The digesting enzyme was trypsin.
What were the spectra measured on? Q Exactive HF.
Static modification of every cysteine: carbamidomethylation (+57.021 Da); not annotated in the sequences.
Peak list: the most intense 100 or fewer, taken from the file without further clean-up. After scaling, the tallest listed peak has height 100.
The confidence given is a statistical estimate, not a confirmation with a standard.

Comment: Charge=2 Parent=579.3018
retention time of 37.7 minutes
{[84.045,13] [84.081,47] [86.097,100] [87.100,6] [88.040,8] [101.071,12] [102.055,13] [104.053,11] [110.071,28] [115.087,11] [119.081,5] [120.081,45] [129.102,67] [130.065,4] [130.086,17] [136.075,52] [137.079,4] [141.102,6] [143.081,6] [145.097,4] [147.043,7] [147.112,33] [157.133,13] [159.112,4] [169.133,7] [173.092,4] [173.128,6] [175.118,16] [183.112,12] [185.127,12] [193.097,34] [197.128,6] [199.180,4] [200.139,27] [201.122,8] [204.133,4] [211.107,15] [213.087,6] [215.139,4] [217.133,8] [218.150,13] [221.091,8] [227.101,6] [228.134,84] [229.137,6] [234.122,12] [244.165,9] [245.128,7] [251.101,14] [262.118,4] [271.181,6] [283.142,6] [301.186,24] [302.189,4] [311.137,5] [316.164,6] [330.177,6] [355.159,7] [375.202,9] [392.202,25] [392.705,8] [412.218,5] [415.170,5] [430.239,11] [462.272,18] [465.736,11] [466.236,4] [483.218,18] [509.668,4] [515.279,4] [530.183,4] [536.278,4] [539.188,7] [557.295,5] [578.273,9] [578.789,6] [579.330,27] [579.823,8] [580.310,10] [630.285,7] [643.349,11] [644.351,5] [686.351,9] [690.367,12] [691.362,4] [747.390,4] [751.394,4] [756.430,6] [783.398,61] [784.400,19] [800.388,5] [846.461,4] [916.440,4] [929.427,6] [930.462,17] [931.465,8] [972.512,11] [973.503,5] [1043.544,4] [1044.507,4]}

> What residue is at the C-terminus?
Lysine, written K.

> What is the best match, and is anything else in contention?
INFPEQQPGK, probability 0.99

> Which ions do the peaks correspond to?
L/I immonium at 86.097, b2 at 228.134, y1-H2O at 129.102, y7 at 783.398, K-NH3 immonium at 84.081, F immonium at 120.081, y1 at 147.112, a2 at 200.139, y7++ at 392.202, y3 at 301.186, y7 isotope at 784.400, internal-PEQQ at 483.218, y8 at 930.462, y1-NH3 at 130.086, b2-NH3 at 211.107, E-H2O immonium at 84.045, E immonium at 102.055, Q immonium at 101.071, y8++ at 465.736, b3 at 375.202, y6 at 686.351, y8 isotope at 931.465, y7++ isotope at 392.705, internal-PEQ at 355.159, L/I immonium isotope at 87.100, b2 isotope at 229.137, y4-NH3 at 412.218, y9 at 1044.507, y3 isotope at 302.189, y2 at 204.133, y8++ isotope at 466.236
Probably co-isolated: IASELNVSPAR/2 at m/z 578.82, with y1 at 175.118, b2 at 185.127, y4 at 430.239, y6 at 643.349, y7 at 756.430, y9 at 972.512, y10 at 1043.544